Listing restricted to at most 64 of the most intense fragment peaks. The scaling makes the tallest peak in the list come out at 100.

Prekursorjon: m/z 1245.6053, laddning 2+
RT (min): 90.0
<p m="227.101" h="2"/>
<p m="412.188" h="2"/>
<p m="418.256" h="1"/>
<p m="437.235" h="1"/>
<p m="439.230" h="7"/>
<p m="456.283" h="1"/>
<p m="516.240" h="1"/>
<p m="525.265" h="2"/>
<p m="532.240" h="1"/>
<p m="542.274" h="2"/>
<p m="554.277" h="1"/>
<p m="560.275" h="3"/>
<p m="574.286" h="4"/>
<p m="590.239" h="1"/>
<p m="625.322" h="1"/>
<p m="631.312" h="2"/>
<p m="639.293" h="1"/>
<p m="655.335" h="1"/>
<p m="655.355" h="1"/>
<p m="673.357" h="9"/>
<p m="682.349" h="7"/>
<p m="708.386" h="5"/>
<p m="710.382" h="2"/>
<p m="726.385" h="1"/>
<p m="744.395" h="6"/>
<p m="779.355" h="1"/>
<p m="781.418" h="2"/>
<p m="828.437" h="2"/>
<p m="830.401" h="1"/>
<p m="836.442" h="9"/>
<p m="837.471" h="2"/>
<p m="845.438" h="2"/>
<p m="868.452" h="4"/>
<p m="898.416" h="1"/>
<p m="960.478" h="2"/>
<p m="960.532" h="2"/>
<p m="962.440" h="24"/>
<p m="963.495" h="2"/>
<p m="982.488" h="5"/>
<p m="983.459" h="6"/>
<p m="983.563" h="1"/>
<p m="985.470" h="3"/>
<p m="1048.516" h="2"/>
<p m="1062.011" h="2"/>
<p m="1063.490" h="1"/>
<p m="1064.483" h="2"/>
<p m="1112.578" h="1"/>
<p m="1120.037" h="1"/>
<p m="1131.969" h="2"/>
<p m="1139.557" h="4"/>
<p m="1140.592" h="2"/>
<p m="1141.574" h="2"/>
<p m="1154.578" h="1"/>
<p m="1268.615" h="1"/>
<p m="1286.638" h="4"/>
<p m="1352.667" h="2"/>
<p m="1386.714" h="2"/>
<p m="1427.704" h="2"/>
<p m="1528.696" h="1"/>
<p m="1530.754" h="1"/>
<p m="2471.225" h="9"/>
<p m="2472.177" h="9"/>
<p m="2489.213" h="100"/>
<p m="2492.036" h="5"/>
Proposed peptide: LSMIEVATDSSVFGVNSAGSVYTR [90%]
Chemical formula: C107H172N28O38S; Theoretical neutral mass: 2489.2108 Da; Precursor mass error: -5.9 ppm; Cleavages seen: 8 of 23; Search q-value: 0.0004; From protein: Fish-egg lectin-like (A0A673W9I8); Observed mass: 2489.196 Da; Residues the ladder does not order: L1-E5, S10-A18, S20-V21, Y22-R24
Interpreted peaks: 439.23 = y(3), 574.29 = b(5), 625.32 = y(5), 655.36 = b(6)-H2O, 673.36 = b(6), 682.35 = y(6), 726.39 = b(7)-H2O, 744.40 = b(7), 845.44 = b(8), 960.48 = b(9), 1530.75 = y(15)

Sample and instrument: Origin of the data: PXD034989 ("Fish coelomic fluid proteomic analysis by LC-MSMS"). Protease used: trypsin. The measurements were made on timsTOF Pro.